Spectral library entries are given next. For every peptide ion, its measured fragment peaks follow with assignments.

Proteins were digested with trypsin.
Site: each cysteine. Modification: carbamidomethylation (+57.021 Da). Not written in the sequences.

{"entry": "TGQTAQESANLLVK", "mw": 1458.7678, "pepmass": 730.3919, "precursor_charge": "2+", "mz": [260.1334, 287.1430, 308.1377, 371.1795, 384.1934, 386.2048, 415.1963, 424.1743, 469.1794, 499.2189, 510.2318, 531.2322, 570.5054, 570.6362, 571.3428, 572.6076, 586.3963, 587.2724, 599.2848, 601.2629, 611.2370, 621.8394, 624.9529, 625.5593, 626.2796, 629.2748, 642.9722, 651.3634, 667.7777, 698.3104, 698.3393, 703.6295, 712.8861, 716.7305, 721.3939, 739.3759, 740.3463, 744.4005, 744.4514, 746.1689, 755.4467, 756.3887, 778.3722, 797.3137, 827.4259, 856.5068, 873.5004, 901.3786, 912.4423, 927.4149, 984.5329, 984.6851, 985.5532, 988.4152, 989.4584, 1001.5616, 1002.5463, 1030.4795, 1057.5417, 1072.6069, 1083.4915, 1084.4702, 1173.6379, 1438.4425], "RelativeIntensity": [152, 214, 246, 115, 209, 214, 123, 172, 118, 91, 153, 203, 97, 117, 79, 90, 180, 138, 185, 102, 114, 105, 81, 88, 203, 113, 45, 487, 117, 136, 128, 190, 192, 127, 406, 169, 130, 132, 663, 52, 191, 169, 194, 145, 251, 134, 592, 90, 115, 176, 122, 169, 122, 74, 84, 416, 161, 107, 66, 719, 146, 158, 999, 46], "annotation": ["", "", "", "", "", "SANL internal", "", "", "", "", "", "", "", "", "", "", "y5", "b6", "", "", "", "", "", "", "", "", "", "y12^2", "", "b7-H2O", "", "", "", "", "precursor-H2O^2", "", "", "", "y7", "", "", "", "", "", "", "", "y8", "", "", "", "y9-NH3", "", "", "b10", "", "y9", "", "", "", "y10", "b11-H2O", "b11-NH3", "y11", ""]}
Estimated probability: 99%

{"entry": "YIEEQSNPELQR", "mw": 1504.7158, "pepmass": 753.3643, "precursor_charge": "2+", "mz": [249.1683, 250.0903, 303.1837, 320.1223, 325.1275, 369.1414, 397.2131, 407.1377, 476.3268, 481.7581, 527.2905, 535.2438, 543.2979, 545.3129, 556.2482, 558.2574, 570.2212, 587.2191, 595.2809, 624.3505, 633.3356, 642.3549, 643.3410, 645.2831, 664.3007, 672.7400, 676.8204, 680.8400, 688.3112, 692.1877, 698.3391, 711.3785, 715.2932, 736.8378, 738.8184, 739.3671, 745.3525, 749.3348, 750.3288, 756.2809, 756.3946, 784.3201, 798.3608, 810.3422, 826.4111, 843.4304, 847.3544, 864.3734, 941.8077, 944.4025, 954.4449, 967.4048, 971.4957, 974.5035, 981.5400, 1082.5231, 1083.4962, 1100.5345, 1212.5522, 1212.6013, 1229.5630, 1230.5751, 1231.5375, 1505.7330], "RelativeIntensity": [78, 75, 51, 42, 39, 65, 54, 66, 59, 82, 67, 120, 81, 46, 53, 73, 63, 90, 31, 44, 57, 687, 41, 58, 48, 189, 67, 55, 42, 44, 57, 50, 114, 64, 46, 75, 69, 95, 70, 40, 318, 49, 75, 74, 59, 999, 65, 158, 33, 40, 50, 56, 233, 49, 51, 122, 57, 675, 49, 64, 297, 462, 33, 419], "annotation": ["", "", "", "", "", "", "", "", "", "", "y4-H2O", "b4", "", "y4", "", "", "", "", "", "y5-H2O", "", "y5", "", "b5-H2O", "", "", "", "", "", "", "", "", "", "", "", "y6-NH3", "", "", "b6", "", "y6", "", "", "", "y7-NH3", "y7", "b7-NH3", "b7", "", "b8-NH3", "y8-NH3", "", "y8", "", "", "y9-H2O", "y9-NH3", "y9", "y10-NH3", "", "y10", "", "", ""]}
Estimated probability: 99%